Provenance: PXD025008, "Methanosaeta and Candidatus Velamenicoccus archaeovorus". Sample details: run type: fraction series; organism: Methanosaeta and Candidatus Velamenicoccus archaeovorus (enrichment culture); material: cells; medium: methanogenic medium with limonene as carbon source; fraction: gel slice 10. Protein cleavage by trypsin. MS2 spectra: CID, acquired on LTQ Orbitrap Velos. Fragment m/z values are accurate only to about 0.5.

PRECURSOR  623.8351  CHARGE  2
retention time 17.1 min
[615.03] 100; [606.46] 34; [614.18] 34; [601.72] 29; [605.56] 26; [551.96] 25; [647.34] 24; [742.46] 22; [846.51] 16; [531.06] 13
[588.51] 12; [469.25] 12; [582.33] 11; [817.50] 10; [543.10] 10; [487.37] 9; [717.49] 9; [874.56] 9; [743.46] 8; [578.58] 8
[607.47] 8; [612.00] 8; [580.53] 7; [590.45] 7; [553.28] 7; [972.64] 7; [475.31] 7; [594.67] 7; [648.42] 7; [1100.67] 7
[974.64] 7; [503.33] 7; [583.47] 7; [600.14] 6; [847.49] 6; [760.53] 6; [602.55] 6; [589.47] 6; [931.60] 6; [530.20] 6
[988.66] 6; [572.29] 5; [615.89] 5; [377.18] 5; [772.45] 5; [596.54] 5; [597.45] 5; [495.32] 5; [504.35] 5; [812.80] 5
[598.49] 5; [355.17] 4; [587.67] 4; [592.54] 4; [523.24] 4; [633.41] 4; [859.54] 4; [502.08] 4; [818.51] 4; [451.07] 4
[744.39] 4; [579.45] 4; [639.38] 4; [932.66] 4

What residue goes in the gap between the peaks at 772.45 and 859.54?
Observed difference: 87.09. Matching residue: serine (S). Residue mass: 87.03.

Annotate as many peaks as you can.
mz,ion
615.03,prec-H2O++
551.96,y9++
846.51,y7+
588.51,y5+
543.10,y9-H2O++
717.49,y6+
972.64,b9+
475.31,y4+
1100.67,b10+
974.64,y8+
847.49,y7+ iso1
589.47,y5+ iso1
530.20,b5+
772.45,b7+
859.54,b8+

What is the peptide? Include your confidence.
1. SGQKEELSLQK (prob. 0.99)